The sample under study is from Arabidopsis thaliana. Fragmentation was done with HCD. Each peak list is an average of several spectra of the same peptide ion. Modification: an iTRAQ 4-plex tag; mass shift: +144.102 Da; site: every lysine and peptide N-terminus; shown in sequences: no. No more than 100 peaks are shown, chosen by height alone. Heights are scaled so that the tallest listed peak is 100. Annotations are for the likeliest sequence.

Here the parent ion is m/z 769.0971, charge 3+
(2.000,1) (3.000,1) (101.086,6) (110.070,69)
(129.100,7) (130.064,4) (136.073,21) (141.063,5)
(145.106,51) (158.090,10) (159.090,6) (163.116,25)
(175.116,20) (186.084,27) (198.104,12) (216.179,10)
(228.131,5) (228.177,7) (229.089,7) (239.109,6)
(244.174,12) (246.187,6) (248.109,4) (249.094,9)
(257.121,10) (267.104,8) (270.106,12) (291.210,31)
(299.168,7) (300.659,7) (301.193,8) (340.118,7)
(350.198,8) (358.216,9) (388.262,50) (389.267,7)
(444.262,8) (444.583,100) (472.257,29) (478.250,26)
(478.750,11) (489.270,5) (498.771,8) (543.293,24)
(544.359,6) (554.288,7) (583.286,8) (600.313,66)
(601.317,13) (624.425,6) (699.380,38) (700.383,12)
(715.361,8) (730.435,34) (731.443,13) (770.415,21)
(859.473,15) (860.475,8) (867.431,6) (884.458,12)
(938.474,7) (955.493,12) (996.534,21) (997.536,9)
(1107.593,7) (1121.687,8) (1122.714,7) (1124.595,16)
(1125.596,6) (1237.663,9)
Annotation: 291.210 y1, 388.262 y2, 544.359 y3, 730.435 y4, 859.473 y5, 996.534 y6, 498.771 y6^2+, 1124.595 y7, 1237.663 y8, 244.174 b1, 358.216 b2, 472.257 b3, 543.293 b4, 600.313 b5, 699.380 b6, 884.458 b8, 955.493 b9, 554.288 y7-NH3^2+, 583.286 b5-NH3, 867.431 b8-NH3, 938.474 b9-NH3, 216.179 a1, 444.262 a3, 158.090 int. NA-CO, 186.084 int. NA, 228.131 int. AGV, 229.089 int. NN, 239.109 int. HE-CO, 249.094 int. HE-H2O, 257.121 int. ANA, 267.104 int. HE, 299.168 int. NAL, 110.070 imm H, 159.090 imm W, 145.106 cleaved tag, 389.267 y2 iso1, 601.317 b5 iso1, 700.383 b6 iso1, 731.443 y4 iso1, 860.475 y5 iso1, 997.536 y6 iso1, 1125.596 y7 iso1
Top candidate: VNNAGVANALIQHEWRPK
Est. probability: 0.99
Calculated mass: 2304.2695 Da
Intensity explained: 67%
Backbone bonds with an ion: 16 of 17
Order not shown by the fragments: A7-N8